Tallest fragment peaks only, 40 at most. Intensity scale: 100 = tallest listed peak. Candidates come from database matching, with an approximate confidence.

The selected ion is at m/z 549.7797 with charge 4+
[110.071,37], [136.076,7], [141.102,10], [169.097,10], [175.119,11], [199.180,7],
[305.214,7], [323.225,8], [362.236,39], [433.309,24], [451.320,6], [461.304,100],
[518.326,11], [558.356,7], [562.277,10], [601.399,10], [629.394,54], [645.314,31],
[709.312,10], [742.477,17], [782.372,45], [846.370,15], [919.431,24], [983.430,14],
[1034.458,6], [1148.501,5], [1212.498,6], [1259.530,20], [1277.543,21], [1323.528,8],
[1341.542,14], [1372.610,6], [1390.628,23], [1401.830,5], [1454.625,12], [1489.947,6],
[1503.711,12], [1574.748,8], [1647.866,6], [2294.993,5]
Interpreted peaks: 175.119 y1, 562.277 y4, 709.312 y5, 846.370 y6, 983.430 y7, 1212.498 y9, 1341.542 y10, 1454.625 y11, 362.236 b1, 461.304 b2, 558.356 b3, 629.394 b4, 742.477 b5, 645.314 y5-CH4SO, 782.372 y6-CH4SO, 919.431 y7-CH4SO, 1034.458 y8-CH4SO, 1148.501 y9-CH4SO, 1277.543 y10-CH4SO, 1323.528 y10-H2O, 1390.628 y11-CH4SO, 1503.711 y12-CH4SO, 1574.748 y13-CH4SO, 433.309 a2, 601.399 a4, 141.102 PA-CO internal, 169.097 PA internal, 110.071 Imm-H, 305.214 tag ion
Peptide candidates:
- (tmtpro)-GVPALIENDHHM(ox)NC(cam)IR (prob. 0.99)
Formula: C86[13C]7H151N27[15N]2O28S2; Calculated mass: 2195.0900 Da; Error: -0.2 ppm; Bonds covered: 12 of 15; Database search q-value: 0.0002; Source protein: Glycogen debranching enzyme (Agl, A6HVA9); Neutral mass: 2195.090 Da; Order not fixed by the main ion series: N8-D9, N13-I15

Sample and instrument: This sample is of Rattus norvegicus origin. Recorded for this sample: material: hippocampus; time: aged (70 weeks old at start); tmt mix: ethanol gavage and water gavage rats; fraction: 22. Protein cleavage by trypsin. Measurements were performed with Q Exactive HF as the instrument.